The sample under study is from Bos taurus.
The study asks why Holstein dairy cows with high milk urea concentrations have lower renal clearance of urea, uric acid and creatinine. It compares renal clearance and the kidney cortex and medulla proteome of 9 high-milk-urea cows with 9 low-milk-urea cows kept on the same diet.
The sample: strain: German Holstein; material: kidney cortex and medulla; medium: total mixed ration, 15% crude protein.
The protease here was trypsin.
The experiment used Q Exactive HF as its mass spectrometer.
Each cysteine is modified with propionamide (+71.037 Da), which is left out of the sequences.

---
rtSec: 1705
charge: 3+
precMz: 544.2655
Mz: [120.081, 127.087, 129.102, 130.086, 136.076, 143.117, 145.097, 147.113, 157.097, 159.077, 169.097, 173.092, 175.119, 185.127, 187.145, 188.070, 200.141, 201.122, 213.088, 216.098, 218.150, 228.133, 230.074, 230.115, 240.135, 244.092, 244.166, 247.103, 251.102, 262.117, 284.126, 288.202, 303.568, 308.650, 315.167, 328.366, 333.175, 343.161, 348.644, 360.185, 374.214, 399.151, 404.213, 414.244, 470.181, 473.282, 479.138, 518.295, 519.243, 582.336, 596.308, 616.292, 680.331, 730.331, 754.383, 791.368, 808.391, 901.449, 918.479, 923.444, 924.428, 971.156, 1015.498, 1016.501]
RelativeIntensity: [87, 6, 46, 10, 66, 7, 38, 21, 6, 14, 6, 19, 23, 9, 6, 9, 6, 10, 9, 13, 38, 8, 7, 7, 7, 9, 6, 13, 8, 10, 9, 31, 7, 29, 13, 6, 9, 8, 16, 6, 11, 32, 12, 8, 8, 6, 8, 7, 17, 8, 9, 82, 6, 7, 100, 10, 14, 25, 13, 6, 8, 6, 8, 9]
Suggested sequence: GTVRPAGDFNPDADAK
Confidence: 99%
PTMs: none; Intensity explained: 60%; Backbone bonds with an ion: 11 of 15; Neutral mass: 1629.775 Da; Stretches of unproven order: G1-T2, V3-R4, P5-A6, G7-D8
Peak assignments: b8 754.38; immonium F 120.08; y6 616.29; y1-H2O 129.10; y2 218.15; int. PDAD 399.15; y6++ 308.65; b9 901.45; y1 147.11; y5 519.24; b2 159.08; y3-H2O 315.17; y4 404.21; y1-NH3 130.09; int. FN 262.12; y2-NH3 201.12; int. PD 213.09; y3 333.18; int. PDA 284.13; b10 isotope 1016.50; int. AGD 244.09; b10 1015.50; b4 414.24; b6 582.34; y7 730.33; b3-H2O 240.14; y2-H2O 200.14; int. PA 169.10